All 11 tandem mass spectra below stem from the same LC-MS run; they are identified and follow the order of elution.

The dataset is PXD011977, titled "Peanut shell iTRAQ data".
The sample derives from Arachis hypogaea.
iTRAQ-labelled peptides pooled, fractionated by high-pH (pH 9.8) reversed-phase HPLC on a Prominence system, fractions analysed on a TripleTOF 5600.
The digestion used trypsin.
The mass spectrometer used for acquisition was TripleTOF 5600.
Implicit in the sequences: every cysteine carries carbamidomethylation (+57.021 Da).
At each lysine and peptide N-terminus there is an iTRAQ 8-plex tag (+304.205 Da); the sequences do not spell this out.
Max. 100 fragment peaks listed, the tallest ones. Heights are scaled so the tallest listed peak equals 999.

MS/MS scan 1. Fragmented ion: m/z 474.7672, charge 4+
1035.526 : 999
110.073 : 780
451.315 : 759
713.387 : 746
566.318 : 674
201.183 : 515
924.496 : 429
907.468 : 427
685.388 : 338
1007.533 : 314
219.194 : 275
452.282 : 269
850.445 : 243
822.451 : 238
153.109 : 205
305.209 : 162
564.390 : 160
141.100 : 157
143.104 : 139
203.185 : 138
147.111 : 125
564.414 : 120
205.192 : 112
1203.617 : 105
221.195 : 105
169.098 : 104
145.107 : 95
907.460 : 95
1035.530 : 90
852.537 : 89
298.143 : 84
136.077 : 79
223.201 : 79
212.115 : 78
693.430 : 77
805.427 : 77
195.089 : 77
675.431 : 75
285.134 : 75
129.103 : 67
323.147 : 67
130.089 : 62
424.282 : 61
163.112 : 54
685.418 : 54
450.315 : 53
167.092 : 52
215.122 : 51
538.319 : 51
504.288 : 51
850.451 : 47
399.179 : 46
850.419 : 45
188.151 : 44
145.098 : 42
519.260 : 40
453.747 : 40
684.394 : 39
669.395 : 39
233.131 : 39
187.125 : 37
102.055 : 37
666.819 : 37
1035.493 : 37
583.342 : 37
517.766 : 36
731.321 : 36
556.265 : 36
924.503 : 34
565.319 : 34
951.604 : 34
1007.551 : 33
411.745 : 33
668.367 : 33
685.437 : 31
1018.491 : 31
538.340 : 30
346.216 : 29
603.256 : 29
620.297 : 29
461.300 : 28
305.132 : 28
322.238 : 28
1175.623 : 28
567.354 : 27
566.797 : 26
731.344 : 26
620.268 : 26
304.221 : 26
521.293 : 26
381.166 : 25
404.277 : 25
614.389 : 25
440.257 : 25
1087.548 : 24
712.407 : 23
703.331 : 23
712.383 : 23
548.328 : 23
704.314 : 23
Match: FNFHGQPAELK
Match confidence: 99%
Theoretical neutral mass: 1895.0515 Da | Precursor mass error: -6.2 ppm | Explained intensity: 44% | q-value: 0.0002 | Measured neutral mass: 1895.040 Da
Assignments:
451.315 → y1
452.282 → b1
566.318 → b2
713.387 → b3
850.451 → b4
907.468 → b5
1035.530 → b6
566.797 → b7^2
1203.617 → b8
675.431 → y3-H2O
583.342 → y8-H2O^2
1018.491 → b6-NH3
424.282 → a1
538.319 → a2
685.388 → a3
822.451 → a4
1007.533 → a6
1175.623 → a8
323.147 → HGQ internal
399.179 → NFH internal
102.055 → immonium E
110.073 → immonium H

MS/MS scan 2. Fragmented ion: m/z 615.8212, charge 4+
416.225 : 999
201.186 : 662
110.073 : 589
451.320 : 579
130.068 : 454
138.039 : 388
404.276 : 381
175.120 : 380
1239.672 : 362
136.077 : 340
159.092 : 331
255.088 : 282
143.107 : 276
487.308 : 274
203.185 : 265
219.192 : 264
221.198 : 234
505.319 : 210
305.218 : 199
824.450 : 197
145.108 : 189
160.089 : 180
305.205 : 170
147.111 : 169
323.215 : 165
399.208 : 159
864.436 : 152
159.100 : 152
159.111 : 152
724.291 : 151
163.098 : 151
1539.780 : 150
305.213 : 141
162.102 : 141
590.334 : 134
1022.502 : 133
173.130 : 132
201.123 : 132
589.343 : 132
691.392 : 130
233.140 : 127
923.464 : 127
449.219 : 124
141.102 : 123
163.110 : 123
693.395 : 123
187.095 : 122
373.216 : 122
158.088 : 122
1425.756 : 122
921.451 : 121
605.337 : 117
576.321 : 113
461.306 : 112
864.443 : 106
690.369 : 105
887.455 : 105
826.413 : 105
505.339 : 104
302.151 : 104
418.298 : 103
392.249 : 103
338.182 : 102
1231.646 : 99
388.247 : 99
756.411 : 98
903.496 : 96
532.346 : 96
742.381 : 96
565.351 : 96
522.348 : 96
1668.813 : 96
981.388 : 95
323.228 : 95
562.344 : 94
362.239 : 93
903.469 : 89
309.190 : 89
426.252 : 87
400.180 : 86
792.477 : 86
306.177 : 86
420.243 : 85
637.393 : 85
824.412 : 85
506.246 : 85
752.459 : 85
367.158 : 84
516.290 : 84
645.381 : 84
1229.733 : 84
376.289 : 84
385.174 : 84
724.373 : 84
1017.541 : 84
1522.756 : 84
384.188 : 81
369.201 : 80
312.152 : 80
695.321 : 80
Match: VTWTENSVTVTGPPRDPSGR
Match confidence: 90%
Theoretical neutral mass: 2459.2712 Da | Precursor mass error: -6.3 ppm | Explained intensity: 27% | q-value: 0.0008 | Measured neutral mass: 2459.256 Da
Assignments:
175.120 → y1
160.089 → y3^2
416.225 → y4
1425.756 → y14
1539.780 → y15
1668.813 → y16
404.276 → b1
505.319 → b2
691.392 → b3
302.151 → y3-NH3
384.188 → y7-NH3^2
864.436 → y8-NH3
921.451 → y9-NH3
1022.502 → y10-NH3
1522.756 → y15-NH3
826.413 → y16-NH3^2
487.308 → b2-H2O
903.496 → b5-H2O
1017.541 → b6-H2O
376.289 → a1
159.092 → immonium W
305.213 → cleaved tag

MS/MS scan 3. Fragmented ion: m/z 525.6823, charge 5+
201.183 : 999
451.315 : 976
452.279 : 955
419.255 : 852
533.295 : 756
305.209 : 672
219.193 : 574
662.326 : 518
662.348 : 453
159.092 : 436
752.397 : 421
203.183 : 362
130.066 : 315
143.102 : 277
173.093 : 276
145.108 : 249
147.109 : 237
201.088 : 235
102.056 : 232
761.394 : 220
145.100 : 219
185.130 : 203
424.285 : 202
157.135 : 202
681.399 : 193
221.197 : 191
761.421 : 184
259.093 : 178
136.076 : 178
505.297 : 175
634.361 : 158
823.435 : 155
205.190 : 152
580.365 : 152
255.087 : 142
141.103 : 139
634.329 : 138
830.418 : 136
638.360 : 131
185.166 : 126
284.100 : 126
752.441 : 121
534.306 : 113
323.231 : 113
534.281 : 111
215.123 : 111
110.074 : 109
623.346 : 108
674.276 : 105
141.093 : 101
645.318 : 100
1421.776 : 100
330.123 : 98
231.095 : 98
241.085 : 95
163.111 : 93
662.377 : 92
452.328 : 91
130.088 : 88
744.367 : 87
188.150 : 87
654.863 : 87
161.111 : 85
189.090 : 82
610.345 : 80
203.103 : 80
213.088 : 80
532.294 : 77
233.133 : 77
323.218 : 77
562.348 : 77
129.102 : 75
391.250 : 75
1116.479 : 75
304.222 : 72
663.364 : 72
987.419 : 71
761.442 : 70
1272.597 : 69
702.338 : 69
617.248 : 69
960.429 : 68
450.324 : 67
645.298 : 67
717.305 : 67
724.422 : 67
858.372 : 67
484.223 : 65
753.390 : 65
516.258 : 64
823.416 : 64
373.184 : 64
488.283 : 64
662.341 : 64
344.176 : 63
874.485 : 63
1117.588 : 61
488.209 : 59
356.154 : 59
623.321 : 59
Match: NNEVLAEEISERDEGALK
Match confidence: 90%
Theoretical neutral mass: 2623.3914 Da | Precursor mass error: -6.2 ppm | Explained intensity: 23% | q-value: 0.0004 | Measured neutral mass: 2623.375 Da
Assignments:
451.315 → y1
654.863 → y9^2
1421.776 → y10
419.255 → b1
533.295 → b2
662.341 → b3
761.421 → b4
874.485 → b5
645.318 → b3-NH3
505.297 → a2
102.056 → immonium E
305.209 → cleaved tag

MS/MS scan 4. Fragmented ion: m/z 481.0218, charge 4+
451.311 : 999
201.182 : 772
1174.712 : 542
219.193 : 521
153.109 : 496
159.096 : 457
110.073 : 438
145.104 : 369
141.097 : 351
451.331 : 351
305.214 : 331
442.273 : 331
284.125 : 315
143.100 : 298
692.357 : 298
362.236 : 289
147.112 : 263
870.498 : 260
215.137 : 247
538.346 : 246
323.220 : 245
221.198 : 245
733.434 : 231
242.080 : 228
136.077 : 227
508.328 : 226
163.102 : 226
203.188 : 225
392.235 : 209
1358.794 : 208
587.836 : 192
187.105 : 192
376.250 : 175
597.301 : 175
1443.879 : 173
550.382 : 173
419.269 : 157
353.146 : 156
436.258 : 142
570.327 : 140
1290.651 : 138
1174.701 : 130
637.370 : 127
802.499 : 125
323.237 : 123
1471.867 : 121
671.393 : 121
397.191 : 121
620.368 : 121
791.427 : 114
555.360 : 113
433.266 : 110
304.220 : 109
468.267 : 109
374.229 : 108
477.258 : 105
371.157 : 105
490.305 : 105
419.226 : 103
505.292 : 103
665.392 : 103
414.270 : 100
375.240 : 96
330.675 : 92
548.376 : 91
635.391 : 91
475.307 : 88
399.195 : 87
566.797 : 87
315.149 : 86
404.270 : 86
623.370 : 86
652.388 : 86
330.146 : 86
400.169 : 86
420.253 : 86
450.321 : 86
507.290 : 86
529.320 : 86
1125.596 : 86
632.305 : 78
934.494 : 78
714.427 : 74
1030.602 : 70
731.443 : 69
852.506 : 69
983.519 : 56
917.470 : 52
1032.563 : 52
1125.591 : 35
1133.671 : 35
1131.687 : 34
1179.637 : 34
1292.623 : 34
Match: GDSQVFLFANSK
Match confidence: 90%
Theoretical neutral mass: 1920.0566 Da | Precursor mass error: +0.8 ppm | Explained intensity: 14% | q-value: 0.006 | Measured neutral mass: 1920.058 Da
Assignments:
451.311 → y1
538.346 → y2
652.388 → y3
870.498 → y5
362.236 → b1
477.258 → b2
692.357 → b4
791.427 → b5

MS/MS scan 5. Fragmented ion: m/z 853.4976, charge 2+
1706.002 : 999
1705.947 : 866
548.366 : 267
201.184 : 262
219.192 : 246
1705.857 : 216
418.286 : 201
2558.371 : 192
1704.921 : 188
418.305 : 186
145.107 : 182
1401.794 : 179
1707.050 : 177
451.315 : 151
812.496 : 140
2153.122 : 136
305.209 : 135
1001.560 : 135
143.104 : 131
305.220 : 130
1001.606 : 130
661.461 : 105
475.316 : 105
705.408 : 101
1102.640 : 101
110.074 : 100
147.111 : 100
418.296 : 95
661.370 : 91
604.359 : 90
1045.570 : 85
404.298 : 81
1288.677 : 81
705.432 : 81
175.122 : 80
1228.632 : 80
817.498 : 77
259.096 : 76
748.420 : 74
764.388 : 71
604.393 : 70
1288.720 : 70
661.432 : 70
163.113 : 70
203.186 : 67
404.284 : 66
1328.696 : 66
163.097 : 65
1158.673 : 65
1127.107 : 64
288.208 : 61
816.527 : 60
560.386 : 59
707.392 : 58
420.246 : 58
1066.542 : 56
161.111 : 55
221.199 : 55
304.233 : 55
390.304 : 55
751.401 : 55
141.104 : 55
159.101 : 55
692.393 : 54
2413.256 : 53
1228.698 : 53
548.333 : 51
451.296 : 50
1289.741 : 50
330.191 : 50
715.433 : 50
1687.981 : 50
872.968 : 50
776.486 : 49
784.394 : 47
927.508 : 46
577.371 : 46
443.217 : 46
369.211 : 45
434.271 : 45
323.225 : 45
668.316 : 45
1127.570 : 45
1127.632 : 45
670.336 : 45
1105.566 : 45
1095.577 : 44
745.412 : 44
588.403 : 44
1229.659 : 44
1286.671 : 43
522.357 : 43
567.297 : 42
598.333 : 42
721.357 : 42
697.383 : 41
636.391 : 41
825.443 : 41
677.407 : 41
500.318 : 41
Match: IWTPAGDLPK
Match confidence: 90%
Theoretical neutral mass: 1705.0024 Da | Precursor mass error: -12.8 ppm | Explained intensity: 12% | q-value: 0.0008 | Measured neutral mass: 1704.981 Da
Assignments:
451.315 → y1
548.366 → y2
661.461 → y3
776.486 → y4
1001.606 → y7
1102.640 → y8
1288.720 → y9
418.296 → b1
705.432 → b3
1045.570 → b7
390.304 → a1

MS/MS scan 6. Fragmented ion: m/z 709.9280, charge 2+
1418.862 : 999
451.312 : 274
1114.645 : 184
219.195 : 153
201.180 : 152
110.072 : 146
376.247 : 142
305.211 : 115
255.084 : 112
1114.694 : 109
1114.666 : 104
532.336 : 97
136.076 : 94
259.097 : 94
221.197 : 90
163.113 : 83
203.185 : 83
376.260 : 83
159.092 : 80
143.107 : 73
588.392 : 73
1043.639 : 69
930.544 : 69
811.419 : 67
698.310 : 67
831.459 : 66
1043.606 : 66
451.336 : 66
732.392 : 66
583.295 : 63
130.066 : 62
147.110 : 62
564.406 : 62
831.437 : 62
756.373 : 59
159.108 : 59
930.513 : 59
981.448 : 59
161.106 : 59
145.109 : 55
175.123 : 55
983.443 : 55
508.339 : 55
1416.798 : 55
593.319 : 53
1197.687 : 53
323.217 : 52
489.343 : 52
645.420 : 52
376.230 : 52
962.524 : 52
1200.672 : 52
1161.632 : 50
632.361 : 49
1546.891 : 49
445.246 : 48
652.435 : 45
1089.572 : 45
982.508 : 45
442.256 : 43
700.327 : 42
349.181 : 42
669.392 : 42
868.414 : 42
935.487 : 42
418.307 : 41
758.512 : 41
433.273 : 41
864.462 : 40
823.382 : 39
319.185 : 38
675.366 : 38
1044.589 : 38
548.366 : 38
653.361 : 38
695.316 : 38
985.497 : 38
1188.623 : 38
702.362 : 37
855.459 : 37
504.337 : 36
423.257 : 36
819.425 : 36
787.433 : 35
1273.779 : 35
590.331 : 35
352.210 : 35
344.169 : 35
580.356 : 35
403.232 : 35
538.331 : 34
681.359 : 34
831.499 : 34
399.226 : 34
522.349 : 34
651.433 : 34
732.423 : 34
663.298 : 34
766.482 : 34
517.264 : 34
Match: ALVVAAQLSSR
Match confidence: 90%
Theoretical neutral mass: 1417.8560 Da | Precursor mass error: -10.2 ppm | Explained intensity: 26% | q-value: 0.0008 | Measured neutral mass: 1417.841 Da
Assignments:
349.181 → y3
590.331 → y5
732.392 → y7
831.459 → y8
930.544 → y9
1043.606 → y10
376.247 → b1
489.343 → b2
588.392 → b3
758.512 → b5
445.246 → y4-NH3
1418.862 → p
305.211 → cleaved tag

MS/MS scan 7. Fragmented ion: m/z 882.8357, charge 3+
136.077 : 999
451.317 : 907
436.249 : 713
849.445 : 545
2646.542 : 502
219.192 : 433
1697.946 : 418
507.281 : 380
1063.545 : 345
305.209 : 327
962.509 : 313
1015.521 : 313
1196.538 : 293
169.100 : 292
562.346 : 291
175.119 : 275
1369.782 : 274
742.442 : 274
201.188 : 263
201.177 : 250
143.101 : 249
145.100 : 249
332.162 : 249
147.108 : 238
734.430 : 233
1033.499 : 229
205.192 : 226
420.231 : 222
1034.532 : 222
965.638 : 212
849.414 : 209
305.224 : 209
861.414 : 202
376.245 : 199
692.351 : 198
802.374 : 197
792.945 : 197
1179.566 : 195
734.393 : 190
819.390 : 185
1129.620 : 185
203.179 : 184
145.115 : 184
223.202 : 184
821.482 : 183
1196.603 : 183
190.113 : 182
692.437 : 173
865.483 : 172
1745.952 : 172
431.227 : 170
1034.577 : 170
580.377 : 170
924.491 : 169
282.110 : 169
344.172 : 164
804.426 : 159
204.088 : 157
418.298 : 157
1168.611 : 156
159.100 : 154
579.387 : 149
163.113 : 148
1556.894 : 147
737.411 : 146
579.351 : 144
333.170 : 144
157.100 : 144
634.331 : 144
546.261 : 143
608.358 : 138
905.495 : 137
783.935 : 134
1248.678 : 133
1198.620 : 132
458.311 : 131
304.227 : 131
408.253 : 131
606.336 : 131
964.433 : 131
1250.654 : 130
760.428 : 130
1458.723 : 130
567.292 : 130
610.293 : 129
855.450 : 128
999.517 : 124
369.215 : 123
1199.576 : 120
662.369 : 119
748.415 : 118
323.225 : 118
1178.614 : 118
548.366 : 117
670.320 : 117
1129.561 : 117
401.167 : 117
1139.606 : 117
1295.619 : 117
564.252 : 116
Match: KLDEFQSQLQELQK
Match confidence: 90%
Theoretical neutral mass: 2645.5156 Da | Precursor mass error: -11.5 ppm | Explained intensity: 13% | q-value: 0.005 | Measured neutral mass: 2645.485 Da
Assignments:
451.317 → y1
579.387 → y2
965.638 → b3
1369.782 → b6
792.945 → b8^2
1697.946 → b9
1034.577 → b12^2
562.346 → y2-NH3
783.935 → b8-H2O^2

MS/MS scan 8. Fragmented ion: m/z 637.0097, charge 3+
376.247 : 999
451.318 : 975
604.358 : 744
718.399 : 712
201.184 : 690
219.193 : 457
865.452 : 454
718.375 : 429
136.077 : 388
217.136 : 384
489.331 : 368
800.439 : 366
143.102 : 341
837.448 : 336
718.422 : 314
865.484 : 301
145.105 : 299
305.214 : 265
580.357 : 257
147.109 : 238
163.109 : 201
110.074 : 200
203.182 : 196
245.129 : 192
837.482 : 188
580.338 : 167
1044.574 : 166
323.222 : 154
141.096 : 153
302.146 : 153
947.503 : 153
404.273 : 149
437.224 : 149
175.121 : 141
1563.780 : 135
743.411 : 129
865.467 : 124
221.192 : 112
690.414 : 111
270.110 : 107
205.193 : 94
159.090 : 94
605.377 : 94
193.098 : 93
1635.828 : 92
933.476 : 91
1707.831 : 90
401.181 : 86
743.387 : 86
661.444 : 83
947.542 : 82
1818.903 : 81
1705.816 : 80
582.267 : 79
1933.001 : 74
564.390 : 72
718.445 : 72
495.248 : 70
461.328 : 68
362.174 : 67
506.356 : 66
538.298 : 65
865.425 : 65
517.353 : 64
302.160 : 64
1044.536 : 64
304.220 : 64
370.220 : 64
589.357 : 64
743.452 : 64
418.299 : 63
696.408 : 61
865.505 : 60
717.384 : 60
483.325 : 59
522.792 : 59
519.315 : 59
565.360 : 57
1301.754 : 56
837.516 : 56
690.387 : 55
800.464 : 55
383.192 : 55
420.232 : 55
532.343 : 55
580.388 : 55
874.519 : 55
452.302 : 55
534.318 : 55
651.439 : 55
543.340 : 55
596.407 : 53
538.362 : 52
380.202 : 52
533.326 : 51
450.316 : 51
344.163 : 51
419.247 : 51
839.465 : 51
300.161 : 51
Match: ALDNFPFGYEK
Match confidence: 99%
Theoretical neutral mass: 1908.0243 Da | Precursor mass error: -8.9 ppm | Explained intensity: 34% | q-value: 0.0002 | Measured neutral mass: 1908.007 Da
Assignments:
451.318 → y1
580.357 → y2
743.411 → y3
800.439 → y4
947.503 → y5
1044.574 → y6
376.247 → b1
489.331 → b2
604.358 → b3
718.399 → b4
865.467 → b5
302.146 → PFG internal
136.077 → immonium Y

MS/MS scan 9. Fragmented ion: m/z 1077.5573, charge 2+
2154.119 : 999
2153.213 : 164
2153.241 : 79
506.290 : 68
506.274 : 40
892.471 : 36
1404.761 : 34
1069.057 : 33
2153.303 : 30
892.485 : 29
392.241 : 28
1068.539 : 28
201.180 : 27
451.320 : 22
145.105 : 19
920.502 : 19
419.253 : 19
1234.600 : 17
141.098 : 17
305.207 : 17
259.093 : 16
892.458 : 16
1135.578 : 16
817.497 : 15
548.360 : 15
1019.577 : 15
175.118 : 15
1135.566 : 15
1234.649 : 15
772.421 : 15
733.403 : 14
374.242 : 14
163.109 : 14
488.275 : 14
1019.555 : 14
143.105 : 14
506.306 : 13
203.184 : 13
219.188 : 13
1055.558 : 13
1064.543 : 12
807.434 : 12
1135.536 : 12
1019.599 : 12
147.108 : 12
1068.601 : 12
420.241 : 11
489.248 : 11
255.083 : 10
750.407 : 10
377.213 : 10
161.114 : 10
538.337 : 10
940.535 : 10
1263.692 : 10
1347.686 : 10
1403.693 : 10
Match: SNPFGLVQDSELSVTTR
Match confidence: 99%
Theoretical neutral mass: 2153.1271 Da | Precursor mass error: -12.6 ppm | Explained intensity: 61% | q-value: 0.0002 | Measured neutral mass: 2153.100 Da
Assignments:
175.118 → y1
377.213 → y3
892.471 → y8
1135.566 → y10
1234.649 → y11
1347.686 → y12
1404.761 → y13
392.241 → b1
506.290 → b2
750.407 → b4
807.434 → b5
920.502 → b6
1019.577 → b7
488.275 → b2-H2O
1069.057 → p-NH3^2
2154.119 → p

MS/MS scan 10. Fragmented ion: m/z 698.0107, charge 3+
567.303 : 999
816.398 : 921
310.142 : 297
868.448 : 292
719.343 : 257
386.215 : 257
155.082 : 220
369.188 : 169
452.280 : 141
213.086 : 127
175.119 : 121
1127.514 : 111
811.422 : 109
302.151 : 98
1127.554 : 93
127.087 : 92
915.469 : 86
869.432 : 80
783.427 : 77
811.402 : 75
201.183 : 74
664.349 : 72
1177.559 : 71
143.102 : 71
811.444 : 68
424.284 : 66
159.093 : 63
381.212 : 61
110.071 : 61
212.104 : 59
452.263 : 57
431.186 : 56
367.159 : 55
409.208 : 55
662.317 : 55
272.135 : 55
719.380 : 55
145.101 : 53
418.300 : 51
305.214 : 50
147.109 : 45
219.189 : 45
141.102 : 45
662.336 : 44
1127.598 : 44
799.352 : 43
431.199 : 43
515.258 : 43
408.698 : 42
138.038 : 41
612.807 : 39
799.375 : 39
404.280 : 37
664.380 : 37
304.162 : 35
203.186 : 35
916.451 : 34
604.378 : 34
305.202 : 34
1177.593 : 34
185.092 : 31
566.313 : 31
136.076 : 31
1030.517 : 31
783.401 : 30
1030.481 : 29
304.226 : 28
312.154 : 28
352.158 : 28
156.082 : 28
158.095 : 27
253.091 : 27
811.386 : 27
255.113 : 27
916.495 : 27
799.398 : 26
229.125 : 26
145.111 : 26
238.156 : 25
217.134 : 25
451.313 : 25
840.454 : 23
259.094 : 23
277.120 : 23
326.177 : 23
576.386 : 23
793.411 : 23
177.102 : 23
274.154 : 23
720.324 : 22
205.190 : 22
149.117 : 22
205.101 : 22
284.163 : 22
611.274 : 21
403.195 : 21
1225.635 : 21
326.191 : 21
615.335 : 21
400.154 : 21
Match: FDPFGPPDVPGFEPNR
Match confidence: 99%
Theoretical neutral mass: 2091.0368 Da | Precursor mass error: -12.7 ppm | Explained intensity: 63% | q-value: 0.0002 | Measured neutral mass: 2091.010 Da
Assignments:
175.119 → y1
386.215 → y3
515.258 → y4
662.317 → y5
719.343 → y6
816.398 → y7
408.698 → y7^2
915.469 → y8
1030.481 → y9
1127.554 → y10
612.807 → y11^2
452.280 → b1
567.303 → b2
664.349 → b3
811.422 → b4
868.448 → b5
1177.593 → b8
158.095 → y1-NH3
272.135 → y2-NH3
369.188 → y3-NH3
799.375 → y7-NH3
793.411 → b4-H2O
424.284 → a1
840.454 → a5
127.087 → GP-CO internal
155.082 → GP internal
185.092 → DP-CO internal
212.104 → PN internal
213.086 → DP internal
277.120 → FE internal
302.151 → PFG internal
312.154 → PDV internal
367.159 → GPPD internal
409.208 → PPDV internal
305.214 → cleaved tag

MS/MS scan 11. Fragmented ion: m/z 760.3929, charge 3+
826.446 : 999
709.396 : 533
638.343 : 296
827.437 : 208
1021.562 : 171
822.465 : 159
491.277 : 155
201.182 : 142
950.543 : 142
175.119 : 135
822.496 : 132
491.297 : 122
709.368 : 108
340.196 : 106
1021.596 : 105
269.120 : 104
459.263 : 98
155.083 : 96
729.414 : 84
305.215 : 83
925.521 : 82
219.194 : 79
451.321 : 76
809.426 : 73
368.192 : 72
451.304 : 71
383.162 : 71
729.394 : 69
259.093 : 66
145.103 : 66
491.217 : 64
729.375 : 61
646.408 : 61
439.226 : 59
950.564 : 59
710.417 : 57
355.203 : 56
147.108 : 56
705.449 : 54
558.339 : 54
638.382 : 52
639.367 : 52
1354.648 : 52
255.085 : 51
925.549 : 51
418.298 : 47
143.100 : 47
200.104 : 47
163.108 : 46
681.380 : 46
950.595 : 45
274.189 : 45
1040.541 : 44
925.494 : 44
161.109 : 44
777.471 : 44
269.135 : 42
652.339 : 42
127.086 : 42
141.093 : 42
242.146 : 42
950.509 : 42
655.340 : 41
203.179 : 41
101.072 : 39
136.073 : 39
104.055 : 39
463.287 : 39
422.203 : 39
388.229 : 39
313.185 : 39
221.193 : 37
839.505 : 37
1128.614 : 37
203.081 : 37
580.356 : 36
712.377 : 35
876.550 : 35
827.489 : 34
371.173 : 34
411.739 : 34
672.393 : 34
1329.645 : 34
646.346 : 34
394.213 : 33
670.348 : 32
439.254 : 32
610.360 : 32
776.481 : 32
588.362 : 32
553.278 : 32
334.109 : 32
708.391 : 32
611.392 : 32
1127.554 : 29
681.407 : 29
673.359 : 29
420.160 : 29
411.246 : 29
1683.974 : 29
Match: WFALQAMSDVPGNVANVR
Match confidence: 99%
Theoretical neutral mass: 2278.1835 Da | Precursor mass error: -11.7 ppm | Explained intensity: 43% | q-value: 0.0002 | Measured neutral mass: 2278.157 Da
Assignments:
175.119 → y1
274.189 → y2
388.229 → y3
459.263 → y4
558.339 → y5
729.394 → y7
826.446 → y8
925.521 → y9
1040.541 → y10
1329.645 → y13
729.375 → y14^2
491.297 → b1
709.396 → b3
822.496 → b4
950.543 → b5
1021.562 → b6
655.340 → y6-NH3
712.377 → y7-NH3
809.426 → y8-NH3
610.360 → a2
681.407 → a3
313.185 → ALQ internal
334.109 → MSD internal
368.192 → VPGN internal
439.226 → PGNVA internal
101.072 → immonium Q
104.055 → immonium M